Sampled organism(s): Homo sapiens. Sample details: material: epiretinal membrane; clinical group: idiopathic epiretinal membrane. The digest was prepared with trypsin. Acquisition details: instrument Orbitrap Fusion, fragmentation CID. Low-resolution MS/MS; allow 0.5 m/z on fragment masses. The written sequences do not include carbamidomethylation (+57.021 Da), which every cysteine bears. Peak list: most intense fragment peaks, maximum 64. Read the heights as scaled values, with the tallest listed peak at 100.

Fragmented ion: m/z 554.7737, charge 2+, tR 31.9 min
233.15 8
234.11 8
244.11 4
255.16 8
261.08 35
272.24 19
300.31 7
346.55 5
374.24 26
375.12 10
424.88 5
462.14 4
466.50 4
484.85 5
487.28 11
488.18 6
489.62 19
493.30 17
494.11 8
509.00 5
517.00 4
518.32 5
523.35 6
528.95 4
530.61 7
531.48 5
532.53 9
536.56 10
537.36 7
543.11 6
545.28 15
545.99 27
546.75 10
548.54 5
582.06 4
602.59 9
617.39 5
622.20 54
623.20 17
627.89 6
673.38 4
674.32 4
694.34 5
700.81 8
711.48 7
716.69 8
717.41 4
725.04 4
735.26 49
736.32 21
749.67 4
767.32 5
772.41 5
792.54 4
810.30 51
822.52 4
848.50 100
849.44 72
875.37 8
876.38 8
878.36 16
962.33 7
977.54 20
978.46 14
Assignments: {"y4": 493.30, "y5": 622.20, "y6": 735.26, "y7": 848.50, "y7^2": 424.88, "y8": 977.54, "y8^2": 489.62, "b2": 261.08, "b3": 374.24, "b4": 487.28, "b7": 875.37, "b8": 962.33, "y6-H2O": 717.41, "a2": 233.15, "prec-H2O^2": 545.99, "y5 13C": 623.20, "y6 13C": 736.32, "y8 13C": 978.46}
Suggested sequence: MELLECVSK (secure, 99%)
Modified residues: only the fixed ones | Theoretical neutral mass: 1107.5304 Da | Precursor mass error: +2.2 ppm | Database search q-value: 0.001 | From protein: Retinoschisin (RS1, O15537) | Residues: 214-222 | Observed mass: 1107.533 Da | Order taken from the database: C6-V7